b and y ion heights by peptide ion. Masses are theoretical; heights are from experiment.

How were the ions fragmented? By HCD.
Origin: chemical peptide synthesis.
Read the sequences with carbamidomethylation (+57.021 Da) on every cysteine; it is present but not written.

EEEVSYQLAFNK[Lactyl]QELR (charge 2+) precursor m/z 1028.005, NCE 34
175.119	41	y1
259.092	31	b2
288.203	19	y2
388.135	35	b3
417.246	32	y3
487.203	6	b4
545.304	17	y4
745.420	14	y5
859.463	28	y6
1006.532	61	y7
1077.569	100	y8
1190.653	59	y9
1318.711	42	y10
1481.775	33	y11
1568.807	43	y12
1667.875	9	y13

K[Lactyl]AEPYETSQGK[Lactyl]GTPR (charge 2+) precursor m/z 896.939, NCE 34
175.119	30	y1
272.160	32	b2
272.172	7	y2
373.219	4	y3
401.203	71	b3
430.241	12	y4
630.357	4	y5
687.378	18	y6
696.841	7	y12^2
815.437	5	y7
902.469	21	y8
1003.517	38	y9
1132.559	26	y10
1295.623	13	y11
1392.675	100	y12
1521.707	15	b13
1521.718	15	y13
1592.755	5	y14

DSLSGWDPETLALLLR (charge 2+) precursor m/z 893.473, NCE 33
175.119	7	y1
203.066	6	b2
288.203	4	y2
316.150	6	b3
401.287	5	y3
403.182	5	b4
460.204	2	b5
513.321	3	y9^2
514.371	4	y4
585.408	6	y5
646.283	2	b6
698.492	4	y6
761.310	2	b7
799.540	8	y7
928.583	3	y8
1025.635	100	y9
1140.662	34	y10
1326.742	10	y11
1383.763	14	y12
1470.795	9	y13

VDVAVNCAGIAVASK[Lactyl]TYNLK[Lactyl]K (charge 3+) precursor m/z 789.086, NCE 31
147.113	100	y1
215.103	80	b2
314.171	71	b3
347.229	77	y2
369.213	2	y5^2
385.208	94	b4
460.313	48	y3
484.277	25	b5
519.795	11	y7^2
574.356	48	y4
737.419	34	y5
829.387	13	b8
838.467	80	y6
886.409	21	b9
999.493	36	b10
1038.583	35	y7
1125.615	84	y8
1196.652	37	y9
1295.721	28	y10
1366.758	15	y11

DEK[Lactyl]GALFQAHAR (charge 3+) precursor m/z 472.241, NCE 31
175.119	58	y1
192.111	5	y3^2
227.630	5	y4^2
245.077	30	b2
246.156	41	y2
291.659	6	y5^2
365.193	52	y6^2
383.215	54	y3
417.206	4	b7^2
421.735	31	y7^2
445.193	35	b3
454.252	97	y4
457.254	20	y8^2
485.764	63	y9^2
502.214	5	b4
573.251	11	b5
582.311	100	y5
585.283	1	b10^2
585.823	30	y10^2
686.336	15	b6
729.379	96	y6
842.463	21	y7
913.500	11	y8
970.522	15	y9